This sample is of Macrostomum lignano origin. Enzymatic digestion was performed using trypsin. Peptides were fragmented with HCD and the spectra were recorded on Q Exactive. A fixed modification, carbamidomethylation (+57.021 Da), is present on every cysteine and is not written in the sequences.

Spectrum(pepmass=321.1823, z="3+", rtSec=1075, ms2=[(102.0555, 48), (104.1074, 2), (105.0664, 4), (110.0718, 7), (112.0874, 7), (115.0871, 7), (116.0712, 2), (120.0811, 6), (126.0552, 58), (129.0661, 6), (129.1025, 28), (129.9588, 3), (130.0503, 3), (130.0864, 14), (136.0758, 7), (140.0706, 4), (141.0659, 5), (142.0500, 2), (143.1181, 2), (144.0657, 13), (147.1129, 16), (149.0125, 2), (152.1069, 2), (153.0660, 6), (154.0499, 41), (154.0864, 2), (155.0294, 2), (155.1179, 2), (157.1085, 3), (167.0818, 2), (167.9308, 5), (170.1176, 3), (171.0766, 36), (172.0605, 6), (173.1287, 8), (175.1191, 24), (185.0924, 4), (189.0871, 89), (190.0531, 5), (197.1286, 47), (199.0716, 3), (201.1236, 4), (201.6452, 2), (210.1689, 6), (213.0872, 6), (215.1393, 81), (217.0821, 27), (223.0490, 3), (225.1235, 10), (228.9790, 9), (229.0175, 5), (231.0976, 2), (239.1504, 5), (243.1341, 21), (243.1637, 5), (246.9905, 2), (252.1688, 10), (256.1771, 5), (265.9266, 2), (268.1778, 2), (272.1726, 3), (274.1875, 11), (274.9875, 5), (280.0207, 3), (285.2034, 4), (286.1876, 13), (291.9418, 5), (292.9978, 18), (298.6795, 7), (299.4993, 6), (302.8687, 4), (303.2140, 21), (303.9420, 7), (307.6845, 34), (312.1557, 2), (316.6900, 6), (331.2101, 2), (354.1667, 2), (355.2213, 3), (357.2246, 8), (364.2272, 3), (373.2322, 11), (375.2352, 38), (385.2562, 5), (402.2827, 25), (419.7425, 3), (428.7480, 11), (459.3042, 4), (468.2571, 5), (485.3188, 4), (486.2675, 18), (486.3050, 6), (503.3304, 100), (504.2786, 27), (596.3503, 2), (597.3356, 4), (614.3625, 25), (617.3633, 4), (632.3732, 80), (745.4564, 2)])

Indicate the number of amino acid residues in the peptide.
The peptide has 8 residues.

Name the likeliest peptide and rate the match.
SELETVRK
Chance of being right: 99%

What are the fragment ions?
y4 503.33
a2 189.09
internal-EL-CO 215.14
y5 632.37
imm(E) 102.06
y5-H2O 2+ 307.68
y1-H2O 129.10
b2 217.08
y3 402.28
y5-H2O 614.36
y2 303.21
internal-EL 243.13
internal-ETVR 486.27
y1 147.11
y1-NH3 130.09
y2-NH3 286.19
y6 2+ 373.23
y7-H2O 2+ 428.75
y4 2+ 252.17
internal-EL-H2O 225.12
internal-TVR 357.22
internal-TV-CO 173.13
imm(R-NH3) 112.09
y5 2+ 316.69
y4-NH3 486.31
internal-ET-H2O 213.09
internal-VR 256.18
y3-NH3 385.26
y4-H2O 2+ 243.16
y4-H2O 485.32
internal-TV 201.12
y2-H2O 285.20
b2-H2O 199.07
y6-H2O 2+ 364.23
y3 2+ 201.65
b3-H2O 312.16
internal-ET 231.10
y6 745.46

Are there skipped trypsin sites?
n = 1; after R7.

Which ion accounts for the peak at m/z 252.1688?
It is y4 2+ at m/z 252.1688: the last 4 residues (TVRK), charge 2+.